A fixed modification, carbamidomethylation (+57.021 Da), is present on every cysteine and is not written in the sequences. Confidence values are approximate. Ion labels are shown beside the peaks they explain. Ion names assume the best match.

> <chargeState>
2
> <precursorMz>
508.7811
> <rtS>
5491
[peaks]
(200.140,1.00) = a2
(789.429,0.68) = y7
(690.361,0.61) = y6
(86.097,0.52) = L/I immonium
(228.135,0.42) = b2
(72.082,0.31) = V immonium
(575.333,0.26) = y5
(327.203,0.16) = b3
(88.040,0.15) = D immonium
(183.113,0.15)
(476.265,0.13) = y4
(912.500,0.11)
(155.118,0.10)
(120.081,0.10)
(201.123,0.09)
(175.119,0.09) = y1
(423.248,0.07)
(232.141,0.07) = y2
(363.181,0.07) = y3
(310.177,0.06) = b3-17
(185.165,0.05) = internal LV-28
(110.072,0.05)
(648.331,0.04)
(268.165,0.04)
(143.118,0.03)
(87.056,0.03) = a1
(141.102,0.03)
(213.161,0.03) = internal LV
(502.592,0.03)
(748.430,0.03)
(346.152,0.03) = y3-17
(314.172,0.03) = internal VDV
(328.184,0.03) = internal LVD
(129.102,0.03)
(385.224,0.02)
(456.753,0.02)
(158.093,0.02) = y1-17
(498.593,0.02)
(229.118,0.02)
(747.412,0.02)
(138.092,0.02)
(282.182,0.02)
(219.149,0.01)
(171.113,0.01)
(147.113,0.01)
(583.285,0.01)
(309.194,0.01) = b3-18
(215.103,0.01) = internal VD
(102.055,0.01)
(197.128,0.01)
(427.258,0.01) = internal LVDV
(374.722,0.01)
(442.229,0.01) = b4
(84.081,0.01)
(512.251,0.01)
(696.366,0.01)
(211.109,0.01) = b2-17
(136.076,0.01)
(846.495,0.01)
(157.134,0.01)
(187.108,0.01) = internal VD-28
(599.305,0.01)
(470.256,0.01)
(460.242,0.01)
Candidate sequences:
1. NLVDVLMGR (confident)
Mods: none
Calculated mass: 1015.5485 Da
Error: -0.8 ppm
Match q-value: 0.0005
Neutral mass: 1015.548 Da
Order taken from the database: N1-L2

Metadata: Sample source (organism): Methylocystis hydrogenophila. Experimental condition: strain: SC2; material: cells. Digestion: trypsin. The instrument in this experiment was Q Exactive.